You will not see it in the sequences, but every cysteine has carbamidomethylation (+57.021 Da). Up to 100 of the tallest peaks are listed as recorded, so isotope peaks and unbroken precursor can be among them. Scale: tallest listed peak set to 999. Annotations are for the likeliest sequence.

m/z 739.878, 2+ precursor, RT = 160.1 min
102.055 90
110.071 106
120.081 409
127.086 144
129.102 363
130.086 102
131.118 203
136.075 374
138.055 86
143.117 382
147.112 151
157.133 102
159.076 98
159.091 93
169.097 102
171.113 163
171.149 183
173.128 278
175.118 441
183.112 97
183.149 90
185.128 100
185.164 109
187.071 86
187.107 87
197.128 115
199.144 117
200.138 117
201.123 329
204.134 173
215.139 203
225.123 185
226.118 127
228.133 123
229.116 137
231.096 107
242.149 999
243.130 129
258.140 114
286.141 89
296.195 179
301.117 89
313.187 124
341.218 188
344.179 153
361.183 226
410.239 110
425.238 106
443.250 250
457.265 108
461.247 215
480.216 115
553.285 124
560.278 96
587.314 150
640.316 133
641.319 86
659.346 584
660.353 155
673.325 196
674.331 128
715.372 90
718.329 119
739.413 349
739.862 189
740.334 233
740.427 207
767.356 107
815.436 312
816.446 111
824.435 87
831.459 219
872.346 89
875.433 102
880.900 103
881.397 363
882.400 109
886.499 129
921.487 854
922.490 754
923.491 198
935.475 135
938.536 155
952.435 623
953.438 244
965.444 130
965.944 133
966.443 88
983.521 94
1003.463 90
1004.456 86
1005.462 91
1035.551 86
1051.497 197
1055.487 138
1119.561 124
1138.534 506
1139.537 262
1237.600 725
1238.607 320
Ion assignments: 175.118 is y1 +R, 361.183 is y3 +GE, 718.329 is y6 +ELD, 881.397 is y7 +Y, 952.435 is y8 +A, 1051.497 is y9 +V, 1138.534 is y10 +S, 1237.600 is y11 +V, 242.149 is b2 +IQ, 341.218 is b3 +V, 225.123 is b2-NH3, 410.239 is b4-H2O, 286.141 is internal LDG, 102.055 is E immonium, 136.075 is Y immonium, 882.400 is y7 13C, 953.438 is y8 13C, 1139.537 is y10 13C, 1238.607 is y11 13C
What it could be:
- IQVSVAYELDGER | 99%
Modifications: none; Chemical formula: C64H103N17O23; Matched intensity: 31%; Backbone bonds with an ion: 8 of 12; Observed mass: 1477.741 Da; Stretches of unproven order: I1-Q2, E8-D10, G11-E12

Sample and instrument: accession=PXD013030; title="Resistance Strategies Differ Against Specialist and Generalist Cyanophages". Experimental condition: organism: Synechococcus; treatment: cyanophage infection. Proteolysis was carried out with trypsin. Data were collected with HCD fragmentation on Q Exactive.